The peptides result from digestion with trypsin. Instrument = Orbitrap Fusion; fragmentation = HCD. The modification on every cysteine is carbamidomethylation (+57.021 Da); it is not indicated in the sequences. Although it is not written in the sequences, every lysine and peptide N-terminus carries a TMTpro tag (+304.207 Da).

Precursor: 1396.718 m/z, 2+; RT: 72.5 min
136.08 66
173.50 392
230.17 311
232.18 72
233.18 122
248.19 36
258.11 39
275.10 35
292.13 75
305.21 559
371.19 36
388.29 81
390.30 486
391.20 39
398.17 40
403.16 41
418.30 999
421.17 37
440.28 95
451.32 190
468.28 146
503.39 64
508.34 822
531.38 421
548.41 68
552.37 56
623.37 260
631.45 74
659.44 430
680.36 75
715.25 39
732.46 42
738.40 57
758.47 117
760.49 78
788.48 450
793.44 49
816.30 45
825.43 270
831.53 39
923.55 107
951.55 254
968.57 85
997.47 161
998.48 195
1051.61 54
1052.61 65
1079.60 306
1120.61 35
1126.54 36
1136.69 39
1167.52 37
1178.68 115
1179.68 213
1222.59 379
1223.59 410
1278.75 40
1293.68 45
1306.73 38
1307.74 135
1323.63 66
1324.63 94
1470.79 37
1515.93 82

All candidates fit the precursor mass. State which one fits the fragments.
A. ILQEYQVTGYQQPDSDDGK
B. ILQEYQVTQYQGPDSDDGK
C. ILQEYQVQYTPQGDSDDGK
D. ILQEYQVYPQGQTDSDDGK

It is C, ILQEYQVQYTPQGDSDDGK.

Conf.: 0.99
Matched peaks:
immonium Y 136.08
int QE 258.11
int YQ 292.13
cleaved tag 305.21
int LQE 371.19
a1 390.30
int YQV 391.20
int PQGD 398.17
int QEY-H2O 403.16
b1 418.30
int QEY 421.17
y1 451.32
a2 503.39
y2 508.34
b2 531.38
y3 623.37
a3 631.45
b3 659.44
y4 738.40
a4 760.49
b4 788.48
y5 825.43
a5 923.55
b5 951.55
y7 997.47
y7 isotope 998.48
a6 1051.61
a6 isotope 1052.61
b6 1079.60
b7 1178.68
y9 1222.59
y9 isotope 1223.59
a8 1278.75
b8 1306.73
y10 1323.63
y10 isotope 1324.63